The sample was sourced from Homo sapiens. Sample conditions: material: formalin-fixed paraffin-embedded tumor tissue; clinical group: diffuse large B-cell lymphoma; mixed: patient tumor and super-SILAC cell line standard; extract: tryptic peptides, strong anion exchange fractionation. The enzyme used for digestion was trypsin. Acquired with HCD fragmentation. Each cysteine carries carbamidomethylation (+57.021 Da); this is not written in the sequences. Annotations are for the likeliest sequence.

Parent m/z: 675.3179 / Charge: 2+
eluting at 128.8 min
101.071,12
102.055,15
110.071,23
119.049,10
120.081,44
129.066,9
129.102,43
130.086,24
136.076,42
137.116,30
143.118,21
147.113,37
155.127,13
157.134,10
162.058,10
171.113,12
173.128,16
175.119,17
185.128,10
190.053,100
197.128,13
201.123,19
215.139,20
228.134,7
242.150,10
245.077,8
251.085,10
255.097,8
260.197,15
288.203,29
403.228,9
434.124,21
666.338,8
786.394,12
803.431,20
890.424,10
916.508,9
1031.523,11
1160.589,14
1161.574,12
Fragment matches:
147.113 y1+ +K
260.197 y2+ +L
803.431 y7+
916.508 y8+ +I
1031.523 y9+ +D
1160.589 y10+ +E
190.053 b1+ +(ac)-M(ox)
434.124 b3+ +ED
129.102 y1-H2O+
130.086 y1-NH3+
786.394 y7-NH3+
255.097 b2-CH4SO+
162.058 a1+
101.071 immonium Q
102.055 immonium E
Peptide candidates:
* (ac)-M(ox)EDIQTNAELK	99%
Theoretical neutral mass: 1348.6180 Da; Precursor error: +2.4 ppm; Backbone bonds with an ion: 6 of 10; From protein: Zinc finger protein Aiolos (IKZF3, Q9UKT9); Position in protein: 1-11; Measured neutral mass: 1348.621 Da